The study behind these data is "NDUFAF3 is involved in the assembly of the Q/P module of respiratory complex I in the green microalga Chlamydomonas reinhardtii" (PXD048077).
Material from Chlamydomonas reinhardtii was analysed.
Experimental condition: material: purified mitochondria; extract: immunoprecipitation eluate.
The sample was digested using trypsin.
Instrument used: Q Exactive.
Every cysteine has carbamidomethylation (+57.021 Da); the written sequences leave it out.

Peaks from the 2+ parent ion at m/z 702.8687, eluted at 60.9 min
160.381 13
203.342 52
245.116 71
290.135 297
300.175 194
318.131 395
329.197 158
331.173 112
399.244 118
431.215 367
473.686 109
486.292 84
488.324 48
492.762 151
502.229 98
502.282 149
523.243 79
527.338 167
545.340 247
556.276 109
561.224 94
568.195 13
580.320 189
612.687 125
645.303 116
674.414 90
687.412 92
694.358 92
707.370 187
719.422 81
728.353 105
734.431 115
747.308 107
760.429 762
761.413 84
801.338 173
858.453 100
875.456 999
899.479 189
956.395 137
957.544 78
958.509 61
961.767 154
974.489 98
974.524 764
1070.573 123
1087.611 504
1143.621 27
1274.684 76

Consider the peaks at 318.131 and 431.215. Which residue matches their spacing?
Gap of 113.084 observed, consistent with residue mass 113.084 for leucine or isoleucine (L/I).

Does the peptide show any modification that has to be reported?
None to report.

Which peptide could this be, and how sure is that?
MWLVDSQGLVTR
Certainty: 99%

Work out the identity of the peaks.
875.46 -> y8; 974.52 -> y9; 760.43 -> y7; 1087.61 -> y10; 318.13 -> b2; 431.22 -> b3; 290.14 -> a2; 545.34 -> y5; 1070.57 -> y10-NH3; 645.30 -> b5; 694.36 -> prec-NH3^2; 488.32 -> y4

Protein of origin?
Uncharacterized protein (CHLRE_06g251400v5, A8HYN3), residues 389 to 400.

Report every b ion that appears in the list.
b2, b3 and b5.